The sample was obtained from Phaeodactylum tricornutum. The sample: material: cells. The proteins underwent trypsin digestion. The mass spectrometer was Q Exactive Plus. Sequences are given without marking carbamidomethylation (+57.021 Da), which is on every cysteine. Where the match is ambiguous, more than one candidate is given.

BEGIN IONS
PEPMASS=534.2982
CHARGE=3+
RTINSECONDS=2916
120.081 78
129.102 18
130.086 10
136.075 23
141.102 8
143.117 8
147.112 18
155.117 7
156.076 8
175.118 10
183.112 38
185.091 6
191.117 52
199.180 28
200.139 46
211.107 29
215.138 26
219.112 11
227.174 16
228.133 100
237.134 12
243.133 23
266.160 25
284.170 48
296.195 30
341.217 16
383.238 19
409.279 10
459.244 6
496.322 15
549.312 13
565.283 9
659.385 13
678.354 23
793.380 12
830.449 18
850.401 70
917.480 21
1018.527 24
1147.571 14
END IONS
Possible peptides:
1) LNILETSGNYLVHK, very likely
Chemical formula: C72H117N19O22; Theoretical neutral mass: 1599.8621 Da; Mass error: +6.7 ppm; Matched intensity: 60%; Bonds covered: 11 of 13; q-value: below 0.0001; Protein: Large ribosomal subunit protein uL4c (rpl4, A0T0H9); Residues: 27-40; Taxon: Phaeodactylum tricornutum; Observed mass: 1599.873 Da
Peak annotations:
147.11,y1
284.17,y2
383.24,y3
496.32,y4
659.39,y5
830.45,y7
917.48,y8
459.24,y8++
1018.53,y9
1147.57,y10
228.13,b2
341.22,b3
129.10,y1-H2O
130.09,y1-NH3
266.16,y2-H2O
565.28,y10-H2O++
211.11,b2-NH3
200.14,a2
199.18,int(IL-CO)
215.14,int(LE-CO)
227.17,int(IL)
237.13,int(VH)
243.13,int(LE)
136.08,immonium Y